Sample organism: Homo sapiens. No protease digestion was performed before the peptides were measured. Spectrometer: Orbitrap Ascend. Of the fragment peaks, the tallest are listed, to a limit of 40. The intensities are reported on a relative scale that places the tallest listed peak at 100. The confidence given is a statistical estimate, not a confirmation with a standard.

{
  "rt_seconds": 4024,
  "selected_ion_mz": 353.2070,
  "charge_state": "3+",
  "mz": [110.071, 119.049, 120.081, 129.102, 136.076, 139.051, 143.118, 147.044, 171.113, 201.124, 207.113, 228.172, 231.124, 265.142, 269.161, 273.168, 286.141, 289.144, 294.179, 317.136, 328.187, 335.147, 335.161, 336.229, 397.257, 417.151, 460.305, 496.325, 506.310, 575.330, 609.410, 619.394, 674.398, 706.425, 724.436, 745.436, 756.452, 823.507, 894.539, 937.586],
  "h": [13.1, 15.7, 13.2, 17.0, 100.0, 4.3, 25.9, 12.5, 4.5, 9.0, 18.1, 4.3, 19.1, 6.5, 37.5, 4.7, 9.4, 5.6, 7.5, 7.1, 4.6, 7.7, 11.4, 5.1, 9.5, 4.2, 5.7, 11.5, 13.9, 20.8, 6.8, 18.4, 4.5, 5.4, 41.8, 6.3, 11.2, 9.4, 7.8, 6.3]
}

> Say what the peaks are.
- 269.16: y2 +HI
- 397.26: y3 +K
- 496.33: y4 +V
- 609.41: y5 +L
- 724.44: y6 +D
- 823.51: y7 +V
- 894.54: y8 +A
- 706.43: y6-H2O
- 207.11: a2
- 143.12: int(AV-CO)
- 171.11: int(AV)
- 228.17: int(VK)
- 286.14: int(AVD)
- 328.19: int(VDL)
- 110.07: immonium H
- 136.08: immonium Y

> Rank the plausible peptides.
#1 YAVDLVKHI (prob. 0.99)

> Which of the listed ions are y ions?
y2, y3, y4, y5, y6, y7 and y8.

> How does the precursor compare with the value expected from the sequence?
The calculated m/z is 353.2062, so the error is +2.3 ppm.

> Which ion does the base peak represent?
The ion observed at m/z 136.076 is immonium Y. It represents the immonium ion of tyrosine.